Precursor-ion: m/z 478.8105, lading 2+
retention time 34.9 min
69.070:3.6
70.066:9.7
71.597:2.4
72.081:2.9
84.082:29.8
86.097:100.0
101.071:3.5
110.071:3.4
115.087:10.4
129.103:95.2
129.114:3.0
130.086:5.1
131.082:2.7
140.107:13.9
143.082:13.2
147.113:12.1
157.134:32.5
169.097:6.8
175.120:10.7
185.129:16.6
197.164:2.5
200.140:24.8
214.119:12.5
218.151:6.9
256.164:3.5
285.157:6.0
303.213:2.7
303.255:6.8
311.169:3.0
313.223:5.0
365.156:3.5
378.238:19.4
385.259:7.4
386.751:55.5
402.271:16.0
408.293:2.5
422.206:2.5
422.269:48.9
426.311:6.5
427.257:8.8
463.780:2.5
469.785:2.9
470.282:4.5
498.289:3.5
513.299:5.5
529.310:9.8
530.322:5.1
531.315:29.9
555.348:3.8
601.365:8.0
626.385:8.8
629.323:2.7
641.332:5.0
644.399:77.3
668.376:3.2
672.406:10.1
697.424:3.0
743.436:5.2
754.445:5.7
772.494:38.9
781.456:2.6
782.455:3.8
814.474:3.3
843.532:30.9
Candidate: IAKLEK[Propionyl]AK
Certainty: high
Not ruled out: none in contention
PTMs: propionylation on K6; Theoretical neutral mass: 955.6066 Da; Precursor error: -0.2 ppm; Order not fixed by the main ion series: none
Identified fragments: 86.10 -> Imm-L/I, 129.10 -> y1-H2O, 644.40 -> y5, 386.75 -> y6 2+, 422.27 -> y7 2+, 772.49 -> y6, 157.13 -> a2, 843.53 -> y7, 531.32 -> y4, 84.08 -> Imm-K-NH3, 200.14 -> y2-H2O, 378.24 -> y6-NH3 2+, 185.13 -> b2, 402.27 -> y3, 147.11 -> y1, 626.39 -> y5-H2O, 427.26 -> LEK[Propionyl] internal, 218.15 -> y2, 426.31 -> b4, 513.30 -> y4-H2O, 130.09 -> y1-NH3, 313.22 -> b3, 555.35 -> b5, 256.16 -> K[Propionyl]A internal

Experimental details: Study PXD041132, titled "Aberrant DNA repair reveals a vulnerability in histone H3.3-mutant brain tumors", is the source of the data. The sample was sourced from Homo sapiens. Experimental condition: strain: U2OS; material: cells (histone gel bands from total extract). The protease here was trypsin. Fragmentation was carried out by HCD, with Q Exactive HF as the instrument.